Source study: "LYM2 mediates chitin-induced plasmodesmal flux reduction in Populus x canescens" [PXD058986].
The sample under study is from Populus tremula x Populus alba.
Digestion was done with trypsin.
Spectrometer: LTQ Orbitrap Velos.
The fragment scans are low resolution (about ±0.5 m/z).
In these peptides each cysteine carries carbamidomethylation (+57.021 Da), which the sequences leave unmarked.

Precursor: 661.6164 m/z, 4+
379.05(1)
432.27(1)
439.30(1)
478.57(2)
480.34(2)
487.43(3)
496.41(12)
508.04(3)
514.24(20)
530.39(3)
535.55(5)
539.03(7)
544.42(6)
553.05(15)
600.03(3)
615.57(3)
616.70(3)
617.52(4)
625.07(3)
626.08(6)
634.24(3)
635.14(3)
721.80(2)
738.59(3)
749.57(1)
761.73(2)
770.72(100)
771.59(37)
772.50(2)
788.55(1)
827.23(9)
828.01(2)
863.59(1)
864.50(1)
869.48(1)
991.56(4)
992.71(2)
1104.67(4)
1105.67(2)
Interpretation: VHGIQVDNQLPLTPM(ox)PVLFRPQK
Assignment confidence: 90%
Modifications: oxidation on M15 | Chemical formula: C120H195N33O32S | Bond coverage: 4 of 22 | Order not fixed by the main ion series: V1-Q5, D7-Q9, P11-K23
Identified fragments: 496.41 is b9²⁺, 514.24 is y13³⁺, 535.55 is b5, 553.05 is b10²⁺, 617.52 is b6-NH3, 634.24 is b6, 770.72 is y13²⁺, 827.23 is y14²⁺, 991.56 is b9, 992.71 is b9 13C, 1104.67 is b10, 1105.67 is b10 13C